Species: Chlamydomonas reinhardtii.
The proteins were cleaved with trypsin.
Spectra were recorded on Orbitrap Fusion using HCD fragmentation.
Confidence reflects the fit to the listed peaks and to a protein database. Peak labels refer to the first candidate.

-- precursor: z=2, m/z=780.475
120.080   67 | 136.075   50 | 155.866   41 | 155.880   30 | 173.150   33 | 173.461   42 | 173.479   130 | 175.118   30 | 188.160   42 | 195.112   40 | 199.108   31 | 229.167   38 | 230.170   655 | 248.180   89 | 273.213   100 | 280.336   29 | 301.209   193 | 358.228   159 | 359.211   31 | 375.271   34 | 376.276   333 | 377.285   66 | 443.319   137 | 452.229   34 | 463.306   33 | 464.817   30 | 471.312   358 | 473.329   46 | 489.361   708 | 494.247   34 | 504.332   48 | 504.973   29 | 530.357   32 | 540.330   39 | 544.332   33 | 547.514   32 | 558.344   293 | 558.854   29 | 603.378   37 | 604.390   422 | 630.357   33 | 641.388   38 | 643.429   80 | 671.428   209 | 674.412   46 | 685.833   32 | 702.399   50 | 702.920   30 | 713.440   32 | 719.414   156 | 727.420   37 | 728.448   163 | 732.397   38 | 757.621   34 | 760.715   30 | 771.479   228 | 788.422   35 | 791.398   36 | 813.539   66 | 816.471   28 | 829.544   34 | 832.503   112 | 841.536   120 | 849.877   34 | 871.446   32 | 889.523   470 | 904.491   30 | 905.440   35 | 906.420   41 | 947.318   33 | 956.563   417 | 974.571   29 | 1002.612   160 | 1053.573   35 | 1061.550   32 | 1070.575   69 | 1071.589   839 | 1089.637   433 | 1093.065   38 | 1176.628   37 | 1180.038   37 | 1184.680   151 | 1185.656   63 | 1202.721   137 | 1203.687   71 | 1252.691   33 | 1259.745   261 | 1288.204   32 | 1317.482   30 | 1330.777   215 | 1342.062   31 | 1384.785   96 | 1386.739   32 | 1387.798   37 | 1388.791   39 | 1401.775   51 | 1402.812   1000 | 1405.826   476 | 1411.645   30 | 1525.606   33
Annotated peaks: 376.276: y1, 489.361: y2, 604.390: y3, 719.414: y4, 832.503: y5, 889.523: y6, 1002.612: y7, 1089.637: y8, 1202.721: y9, 1259.745: y10, 301.209: b1, 358.228: b2, 471.312: b3, 558.344: b4, 671.428: b5, 728.448: b6, 841.536: b7, 956.563: b8, 1071.589: b9, 1184.680: b10, 702.399: y4-NH3, 540.330: b4-H2O, 1053.573: b9-H2O, 273.213: a1, 443.319: a3, 813.539: a7, 771.479: precursor-H2O^2+, 230.170: cleaved tag
Peptide: (+229.16)-AGISLGLDDLK(+229.16)
Estimated probability: 99%
Alternative assignments: none
Modifications: a TMT 6/10/11-plex tag on the N-terminus and a TMT 6/10/11-plex tag on K11
Intensity explained: 62%
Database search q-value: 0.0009
Source protein: DNA-directed RNA polymerase subunit beta'' (rpoC2, Q7PCJ6)
Order taken from the database: none